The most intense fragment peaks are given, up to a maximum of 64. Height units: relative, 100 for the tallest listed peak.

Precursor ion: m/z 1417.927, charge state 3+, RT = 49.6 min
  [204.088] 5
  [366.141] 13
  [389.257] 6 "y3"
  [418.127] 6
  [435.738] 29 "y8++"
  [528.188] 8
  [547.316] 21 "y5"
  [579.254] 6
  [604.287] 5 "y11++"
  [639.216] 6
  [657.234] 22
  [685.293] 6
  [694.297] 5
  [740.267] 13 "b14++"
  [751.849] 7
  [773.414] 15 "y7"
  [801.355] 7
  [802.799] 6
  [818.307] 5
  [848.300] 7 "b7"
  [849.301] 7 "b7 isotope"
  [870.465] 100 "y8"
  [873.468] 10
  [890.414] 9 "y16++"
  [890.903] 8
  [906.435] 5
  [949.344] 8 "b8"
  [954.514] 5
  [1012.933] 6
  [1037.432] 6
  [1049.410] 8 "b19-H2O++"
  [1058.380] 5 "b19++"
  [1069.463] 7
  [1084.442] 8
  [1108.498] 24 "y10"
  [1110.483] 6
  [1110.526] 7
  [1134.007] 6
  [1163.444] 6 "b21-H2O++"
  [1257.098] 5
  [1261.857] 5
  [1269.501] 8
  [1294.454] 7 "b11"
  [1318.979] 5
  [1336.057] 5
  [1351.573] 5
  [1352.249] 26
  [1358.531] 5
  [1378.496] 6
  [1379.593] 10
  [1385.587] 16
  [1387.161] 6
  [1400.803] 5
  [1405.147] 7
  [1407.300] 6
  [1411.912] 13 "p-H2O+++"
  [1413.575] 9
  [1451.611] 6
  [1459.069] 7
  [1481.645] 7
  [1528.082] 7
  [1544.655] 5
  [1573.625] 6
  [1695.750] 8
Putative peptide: HTSDYEDTDTEGGAYTDQELDETLNDEVGT(ph)PPESAITR
Estimated confidence: fairly confident, 90%
Could also be: none in contention
PTMs: phosphorylation on T30 | Elemental formula: C172H260N45O79P | Monoisotopic mass: 4250.7449 Da | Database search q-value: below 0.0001 | Order not shown by the fragments: H1-D7, D9-E11, G12-A14, Y15-E19, L20-E22, T23-E27, G29-T30, P32-E33, S34-A35, I36-R38

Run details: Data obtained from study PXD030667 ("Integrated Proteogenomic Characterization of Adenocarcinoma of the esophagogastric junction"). In terms of species, the sample is from Homo sapiens. Enzyme: trypsin. MS/MS acquired on autoflex.